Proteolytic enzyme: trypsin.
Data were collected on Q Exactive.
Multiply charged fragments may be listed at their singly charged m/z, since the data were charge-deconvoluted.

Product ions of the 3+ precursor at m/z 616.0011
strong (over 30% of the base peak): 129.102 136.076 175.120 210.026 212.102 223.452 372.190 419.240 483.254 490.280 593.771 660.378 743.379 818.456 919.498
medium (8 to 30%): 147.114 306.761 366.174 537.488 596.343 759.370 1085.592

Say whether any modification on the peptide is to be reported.
The answer is yes: oxidation on M7.

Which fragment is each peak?
y1 (175.120) | y3 (419.240) | y4 (490.280) | y6 (660.378) | y8 (818.456) | y9 (919.498) | b2 (212.102) | b5 (483.254) | b6 (596.343) | b7 (743.379) | y11-H2O (1085.592) | b4-H2O (366.174)

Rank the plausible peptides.
PNATVIM[Oxidation]LATGTGIAPFR
Estimated confidence: 0.99

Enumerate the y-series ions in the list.
y1, y3, y4, y6, y8 and y9.